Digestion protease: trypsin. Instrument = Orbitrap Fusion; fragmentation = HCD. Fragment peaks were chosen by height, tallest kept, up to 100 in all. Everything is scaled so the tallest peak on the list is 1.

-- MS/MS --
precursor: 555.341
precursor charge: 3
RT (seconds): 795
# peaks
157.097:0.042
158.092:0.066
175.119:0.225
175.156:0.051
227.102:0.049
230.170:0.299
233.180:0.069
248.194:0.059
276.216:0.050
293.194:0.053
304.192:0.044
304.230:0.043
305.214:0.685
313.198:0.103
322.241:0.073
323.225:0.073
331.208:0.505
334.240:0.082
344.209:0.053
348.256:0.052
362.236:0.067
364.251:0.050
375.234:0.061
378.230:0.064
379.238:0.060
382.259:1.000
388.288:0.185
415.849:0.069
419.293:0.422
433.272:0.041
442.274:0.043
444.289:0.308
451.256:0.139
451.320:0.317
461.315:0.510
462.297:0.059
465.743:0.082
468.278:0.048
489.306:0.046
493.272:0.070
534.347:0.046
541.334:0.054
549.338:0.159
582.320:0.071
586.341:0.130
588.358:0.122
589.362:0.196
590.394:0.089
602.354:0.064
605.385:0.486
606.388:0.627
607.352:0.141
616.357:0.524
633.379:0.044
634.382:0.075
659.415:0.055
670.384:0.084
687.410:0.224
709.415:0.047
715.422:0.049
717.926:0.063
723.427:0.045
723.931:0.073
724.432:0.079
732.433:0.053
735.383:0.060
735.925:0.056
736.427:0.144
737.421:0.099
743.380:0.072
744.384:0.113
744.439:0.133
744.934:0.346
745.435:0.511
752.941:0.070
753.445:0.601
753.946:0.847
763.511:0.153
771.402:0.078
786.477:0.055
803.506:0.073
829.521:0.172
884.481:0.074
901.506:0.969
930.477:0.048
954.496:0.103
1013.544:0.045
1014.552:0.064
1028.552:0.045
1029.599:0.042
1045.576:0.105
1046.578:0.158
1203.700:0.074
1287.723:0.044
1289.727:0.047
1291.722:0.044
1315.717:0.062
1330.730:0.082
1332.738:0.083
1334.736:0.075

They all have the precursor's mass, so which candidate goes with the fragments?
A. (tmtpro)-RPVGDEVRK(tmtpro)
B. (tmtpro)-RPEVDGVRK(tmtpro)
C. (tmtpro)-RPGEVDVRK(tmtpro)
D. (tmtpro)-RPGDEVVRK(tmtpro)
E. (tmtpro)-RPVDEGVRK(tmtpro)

Option: B; peptide: (tmtpro)-RPEVDGVRK(tmtpro).

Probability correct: 95%
Fragment ions: 451.320 y(1) +K(tmtpro), 763.511 y(4) +GVR, 382.259 y(4)++, 489.306 y(6)++ +VD, 1203.700 y(8) +PE, 602.354 y(8)++, 461.315 b(1) +(tmtpro)-R, 687.410 b(3) +PE, 344.209 b(3)++, 786.477 b(4) +V, 901.506 b(5) +D, 451.256 b(5)++, 607.352 b(8)++ +GVR, 590.394 y(2)-NH3, 670.384 b(3)-NH3, 884.481 b(5)-NH3, 659.415 a(3), 549.338 p-H2O+++, 313.198 internal GVR, 305.214 intact tag